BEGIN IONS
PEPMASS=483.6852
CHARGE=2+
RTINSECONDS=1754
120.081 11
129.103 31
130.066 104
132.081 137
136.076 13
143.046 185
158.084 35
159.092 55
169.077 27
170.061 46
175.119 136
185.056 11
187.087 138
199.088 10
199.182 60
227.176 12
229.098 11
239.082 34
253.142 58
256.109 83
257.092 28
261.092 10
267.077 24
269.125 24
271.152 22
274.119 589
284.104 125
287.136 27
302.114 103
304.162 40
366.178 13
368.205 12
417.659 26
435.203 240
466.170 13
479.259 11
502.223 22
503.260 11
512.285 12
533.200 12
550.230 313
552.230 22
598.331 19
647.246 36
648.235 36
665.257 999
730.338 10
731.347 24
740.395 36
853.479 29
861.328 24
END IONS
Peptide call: DWN[Deamidated]DMER, near certain
Modified residues: deamidation on N3
Monoisotopic mass: 965.3549 Da
Error: +1.0 ppm
Share of listed intensity explained: 67%
Cleavages seen: 5 of 6
Stretches of unproven order: D1-W2
Matched peaks:
175.119,y1
304.162,y2
435.203,y3
550.230,y4
665.257,y5
302.114,b2
287.136,y2-17
533.200,y4-17
647.246,y5-18
648.235,y5-17
417.659,y6-17(2+)
284.104,b2-18
274.119,a2
261.092,ME internal
159.092,imm(W)

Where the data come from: organism=Homo sapiens. The sample was digested using trypsin. Fragmentation was done with HCD.